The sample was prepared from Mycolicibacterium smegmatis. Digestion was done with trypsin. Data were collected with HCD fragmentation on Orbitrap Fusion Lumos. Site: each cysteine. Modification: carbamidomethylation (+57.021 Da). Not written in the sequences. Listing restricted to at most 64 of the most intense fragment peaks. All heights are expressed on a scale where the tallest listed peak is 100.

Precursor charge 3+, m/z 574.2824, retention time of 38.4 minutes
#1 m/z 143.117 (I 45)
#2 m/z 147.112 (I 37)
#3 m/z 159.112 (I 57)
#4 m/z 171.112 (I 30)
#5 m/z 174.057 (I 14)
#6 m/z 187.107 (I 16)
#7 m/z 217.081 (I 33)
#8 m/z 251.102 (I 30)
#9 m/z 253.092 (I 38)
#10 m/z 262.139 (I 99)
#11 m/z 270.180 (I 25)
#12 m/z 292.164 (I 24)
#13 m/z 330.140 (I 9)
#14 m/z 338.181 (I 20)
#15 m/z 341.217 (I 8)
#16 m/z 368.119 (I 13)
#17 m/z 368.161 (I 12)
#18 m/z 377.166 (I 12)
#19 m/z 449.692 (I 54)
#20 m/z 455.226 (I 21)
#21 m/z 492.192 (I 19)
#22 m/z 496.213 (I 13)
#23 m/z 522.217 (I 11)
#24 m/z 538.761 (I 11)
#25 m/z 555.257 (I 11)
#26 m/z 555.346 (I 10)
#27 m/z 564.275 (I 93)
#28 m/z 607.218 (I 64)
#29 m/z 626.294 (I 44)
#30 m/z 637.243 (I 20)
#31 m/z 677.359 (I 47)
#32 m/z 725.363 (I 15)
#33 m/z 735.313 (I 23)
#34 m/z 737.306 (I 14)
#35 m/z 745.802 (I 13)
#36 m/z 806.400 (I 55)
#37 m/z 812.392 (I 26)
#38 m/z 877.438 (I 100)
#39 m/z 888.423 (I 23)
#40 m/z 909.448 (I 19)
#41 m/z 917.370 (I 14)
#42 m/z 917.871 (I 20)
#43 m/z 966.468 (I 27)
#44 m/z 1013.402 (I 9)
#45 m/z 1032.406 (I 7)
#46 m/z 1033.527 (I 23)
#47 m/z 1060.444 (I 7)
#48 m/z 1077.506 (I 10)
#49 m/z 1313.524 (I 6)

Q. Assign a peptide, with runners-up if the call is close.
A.
1. GLANDGVQGPSVANYMK (prob. 99%)

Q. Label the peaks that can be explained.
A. 143.12 [a2]; 147.11 [y1]; 171.11 [b2]; 338.18 [b4-18]; 455.23 [y8^2+]; 538.76 [y10-18^2+]; 555.26 [y4]; 626.29 [y5]; 725.36 [y6]; 812.39 [b9]; 966.47 [y9]; 1077.51 [y10-17]
Looks chimeric with: LGVAELPEYR, charge 2, m/z 573.81; its peaks: 270.18 [b3]; 341.22 [b4]; 564.28 [y4]; 677.36 [y5]; 806.40 [y6]; 877.44 [y7]; 1033.53 [y9]